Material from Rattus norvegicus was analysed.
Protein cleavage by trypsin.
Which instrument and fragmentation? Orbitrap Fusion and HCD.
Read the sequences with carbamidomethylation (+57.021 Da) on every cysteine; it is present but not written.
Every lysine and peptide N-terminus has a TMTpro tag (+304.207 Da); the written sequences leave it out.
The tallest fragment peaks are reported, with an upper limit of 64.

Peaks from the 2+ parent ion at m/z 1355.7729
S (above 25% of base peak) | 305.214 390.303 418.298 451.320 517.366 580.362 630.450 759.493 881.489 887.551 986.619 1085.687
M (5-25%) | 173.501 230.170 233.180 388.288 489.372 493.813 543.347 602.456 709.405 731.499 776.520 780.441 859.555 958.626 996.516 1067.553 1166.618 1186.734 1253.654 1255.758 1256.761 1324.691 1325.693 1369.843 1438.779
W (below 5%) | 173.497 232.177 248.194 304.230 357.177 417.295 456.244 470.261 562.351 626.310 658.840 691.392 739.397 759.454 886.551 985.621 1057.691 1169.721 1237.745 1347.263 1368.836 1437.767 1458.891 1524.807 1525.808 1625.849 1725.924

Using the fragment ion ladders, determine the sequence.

With m/z 1355.7729 and charge 2+, the precursor has a neutral mass of 2709.531 Da.

y series, reading in from the C-terminus, initial value water plus a proton (19.018):
y1 451.320: +432.302 = K(+304.21)
y2 580.362: +129.042 = E
y3 709.405: +129.043 = E
y4 780.441: +71.036 = A
y5 881.489: +101.048 = T
y6 996.516: +115.027 = D
y7 1067.553: +71.037 = A
y8 1166.618: +99.065 = V
y9 1253.654: +87.036 = S
y10 1324.691: +71.037 = A
y11 1437.767: +113.076 = L/I
y12 1524.807: +87.040 = S
y13 1625.849: +101.042 = T
Beyond the last y ion, up to the whole peptide (MH+): 1084.69 = an unresolved gap

b ladder, read from the N-terminal end, beginning with a proton (1.007):
b1 418.298: +417.291 = L/I with the terminal +304.21
b2 517.366: +99.068 = V
b3 630.450: +113.084 = L/I
b4 759.493: +129.043 = E
b5 887.551: +128.058 = Q
b6 986.619: +99.068 = V
b7 1085.687: +99.068 = V
b8 1186.734: +101.047 = T

The matched peptide reads LVLEQVVTSIASVADTAEEK and has a calculated mass of 2709.530 Da. These steps cannot tell L from I.

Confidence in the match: 99%
Fragment matches:
418.298	b1
517.366	b2
887.551	b5
451.320	y1
759.493	b4
986.619	b6
630.450	b3
580.362	y2
390.303	a1
305.214	whole tag
881.489	y5
1085.687	b7
1067.553	y7
709.405	y3
780.441	y4
996.516	y6
1325.693	y10 13C
1253.654	y9
1324.691	y10
1186.734	b8
859.555	a5
489.372	a2
958.626	a6
1166.618	y8
731.499	a4
1256.761	b9-H2O 13C
602.456	a3
1369.843	b10-H2O 13C
1255.758	b9-H2O
691.392	y3-H2O
357.177	internal EQV
1625.849	y13
1368.836	b10-H2O
1525.808	y12 13C
470.261	internal VLEQ
562.351	y2-H2O
1057.691	a7
1524.807	y12
1347.263	parent-NH3^2+
1437.767	y11
456.244	internal EQVV